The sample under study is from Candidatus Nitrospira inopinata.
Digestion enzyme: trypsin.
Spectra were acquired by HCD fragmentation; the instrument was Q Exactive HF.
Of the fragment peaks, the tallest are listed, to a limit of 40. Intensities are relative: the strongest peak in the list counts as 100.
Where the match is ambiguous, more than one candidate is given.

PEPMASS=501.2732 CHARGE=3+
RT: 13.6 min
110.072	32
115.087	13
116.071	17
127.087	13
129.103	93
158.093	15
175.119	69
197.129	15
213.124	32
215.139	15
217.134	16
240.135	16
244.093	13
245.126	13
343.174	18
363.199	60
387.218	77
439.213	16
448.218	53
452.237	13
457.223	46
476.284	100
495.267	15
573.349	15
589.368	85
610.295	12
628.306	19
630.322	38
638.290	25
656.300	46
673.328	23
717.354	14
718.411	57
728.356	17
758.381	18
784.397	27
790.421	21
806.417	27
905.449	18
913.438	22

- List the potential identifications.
  EGRPSEKEILTSR
Assignment confidence: 99%

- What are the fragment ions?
  175.119 -> y(1), 363.199 -> y(3), 476.284 -> y(4), 589.368 -> y(5), 718.411 -> y(6), 387.218 -> y(10)+++, 343.174 -> b(3), 656.300 -> b(6), 784.397 -> b(7), 913.438 -> b(8), 457.223 -> b(8)++, 158.093 -> y(1)-NH3, 245.126 -> y(2)-NH3, 638.290 -> b(6)-H2O, 448.218 -> b(8)-H2O++, 628.306 -> a(6), 495.267 -> p-H2O+++, 197.129 -> int. LT-H2O, 215.139 -> int. LT